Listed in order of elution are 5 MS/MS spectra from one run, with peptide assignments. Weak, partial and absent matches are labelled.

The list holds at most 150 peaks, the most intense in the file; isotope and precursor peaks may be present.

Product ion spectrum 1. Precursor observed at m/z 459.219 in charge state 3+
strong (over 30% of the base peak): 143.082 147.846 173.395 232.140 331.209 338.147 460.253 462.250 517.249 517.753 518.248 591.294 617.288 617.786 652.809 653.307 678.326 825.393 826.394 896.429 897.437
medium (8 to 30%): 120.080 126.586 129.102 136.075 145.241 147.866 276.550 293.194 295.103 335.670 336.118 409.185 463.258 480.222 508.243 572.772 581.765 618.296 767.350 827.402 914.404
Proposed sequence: AAAEHAFSEMVGR
Probability correct: 99%
Fragment assignments: 232.140 y2, 331.209 y3, 462.250 y4, 591.294 y5, 678.326 y6, 825.393 y7, 896.429 y8, 517.249 y9(2+), 581.765 y10(2+), 617.288 y11(2+), 652.809 y12(2+), 143.082 b2, 480.222 b5, 914.404 b9, 508.243 y9-18(2+), 767.350 b8-18, 338.147 AEH internal, 409.185 AAEH internal, 120.080 imm(F), 517.753 y9(2+)+i, 617.786 y11(2+)+i, 653.307 y12(2+)+i, 826.394 y7+i, 827.402 y7+2i, 897.437 y8+i

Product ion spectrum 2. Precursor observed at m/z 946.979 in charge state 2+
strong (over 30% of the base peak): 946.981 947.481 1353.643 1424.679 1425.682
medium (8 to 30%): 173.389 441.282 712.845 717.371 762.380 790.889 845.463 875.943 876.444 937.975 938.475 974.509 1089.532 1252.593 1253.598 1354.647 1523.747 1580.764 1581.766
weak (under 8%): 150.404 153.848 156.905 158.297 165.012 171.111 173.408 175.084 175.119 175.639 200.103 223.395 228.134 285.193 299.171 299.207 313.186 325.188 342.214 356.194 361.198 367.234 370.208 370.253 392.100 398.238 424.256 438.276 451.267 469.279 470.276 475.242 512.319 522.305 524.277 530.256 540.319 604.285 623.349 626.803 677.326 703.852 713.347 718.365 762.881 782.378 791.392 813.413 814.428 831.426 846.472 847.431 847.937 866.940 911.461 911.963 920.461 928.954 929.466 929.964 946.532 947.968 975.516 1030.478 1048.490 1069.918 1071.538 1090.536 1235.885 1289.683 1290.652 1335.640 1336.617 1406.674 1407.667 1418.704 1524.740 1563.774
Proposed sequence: AAGLGVATYDEKLENWR
Probability correct: 99%
Fragment assignments: 175.119 y1, 361.198 y2, 475.242 y3, 604.285 y4, 717.371 y5, 845.463 y6, 974.509 y7, 1089.532 y8, 1252.593 y9, 626.803 y9(2+), 1353.643 y10, 677.326 y10(2+), 1424.679 y11, 712.845 y11(2+), 1523.747 y12, 762.380 y12(2+), 1580.764 y13, 790.889 y13(2+), 847.431 y14(2+), 875.943 y15(2+), 911.461 y16(2+), 200.103 b3, 313.186 b4, 370.208 b5, 469.279 b6, 540.319 b7, 1048.490 b11, 1289.683 b13, 1418.704 b14, 1335.640 y10-18, 1336.617 y10-17, 1406.674 y11-18, 1407.667 y11-17, 782.378 y13-17(2+), 866.940 y15-18(2+), 451.267 b6-18, 522.305 b7-18, 623.349 b8-18, 1030.478 b11-18, 285.193 a4, 342.214 a5, 441.282 a6, 512.319 a7, 937.975 parent-18(2+), 946.981 parent(2+), 171.111 GL internal, 228.134 GLG internal, 299.171 AGLG internal, 713.347 y11(2+)+i, 762.881 y12(2+)+i, 791.392 y13(2+)+i, 846.472 y6+i, 847.937 y14(2+)+i, 876.444 y15(2+)+i, 911.963 y16(2+)+i, 938.475 parent-18(2+)+i, 947.481 parent(2+)+i, 975.516 y7+i, 1090.536 y8+i, 1253.598 y9+i, 1354.647 y10+i, 1425.682 y11+i, 1524.740 y12+i, 1581.766 y13+i

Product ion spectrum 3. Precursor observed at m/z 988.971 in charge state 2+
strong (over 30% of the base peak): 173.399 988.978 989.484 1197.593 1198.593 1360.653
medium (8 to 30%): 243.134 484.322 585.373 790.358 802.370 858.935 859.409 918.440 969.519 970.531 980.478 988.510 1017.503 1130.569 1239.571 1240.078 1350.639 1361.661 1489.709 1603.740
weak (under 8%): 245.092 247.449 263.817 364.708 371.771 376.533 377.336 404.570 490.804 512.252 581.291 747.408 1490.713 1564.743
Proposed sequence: WPEVDGYLVGASNDEVAR
Probability correct: 90%
Fragment assignments: 790.358 y7, 918.440 y9, 1017.503 y10, 1130.569 y11, 1350.639 y13, 1564.743 y15, 512.252 b4

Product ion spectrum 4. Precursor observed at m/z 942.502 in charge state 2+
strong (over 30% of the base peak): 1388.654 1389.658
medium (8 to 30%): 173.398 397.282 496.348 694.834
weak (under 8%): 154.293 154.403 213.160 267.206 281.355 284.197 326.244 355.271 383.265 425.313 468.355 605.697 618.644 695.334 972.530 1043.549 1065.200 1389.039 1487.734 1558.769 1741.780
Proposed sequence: LVLAVPSADETLEEELR
Probability correct: 90%
Fragment assignments: 1388.654 y12, 694.834 y12(2+), 1487.734 y13, 1558.769 y14, 213.160 b2, 326.244 b3, 397.282 b4, 496.348 b5, 468.355 a5, 284.197 VLA internal, 383.265 VLAV internal, 695.334 y12(2+)+i, 1389.658 y12+i

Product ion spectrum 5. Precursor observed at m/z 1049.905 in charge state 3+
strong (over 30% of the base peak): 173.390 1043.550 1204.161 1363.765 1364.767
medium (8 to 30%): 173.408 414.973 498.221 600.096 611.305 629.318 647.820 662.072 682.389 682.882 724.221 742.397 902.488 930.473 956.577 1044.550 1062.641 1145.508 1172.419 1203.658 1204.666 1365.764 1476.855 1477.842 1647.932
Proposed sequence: SVEAELIPAASNYGVGILPFYPLASGLLTGK
Probability correct: 60%
Lower-ranked matches: anything else (40%)
Fragment assignments: 956.577 y10, 1363.765 y13, 682.389 y13(2+), 1476.855 y14, 1203.658 y24(2+), 629.318 b6, 742.397 b7, 498.221 b5-18, 611.305 b6-18, 1204.161 y24(2+)+i, 1204.666 y24(2+)+2i, 1364.767 y13+i, 1365.764 y13+2i

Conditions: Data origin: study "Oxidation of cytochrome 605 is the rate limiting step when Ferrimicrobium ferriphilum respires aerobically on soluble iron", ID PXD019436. Biological source: Ferrimicrobium acidiphilum DSM 19497. Sample details: run type: fraction series; strain: DSM 19497; material: cells; fraction: basic reverse phase fraction 08. Enzyme: trypsin. Recorded with HCD fragmentation (instrument: Orbitrap Fusion).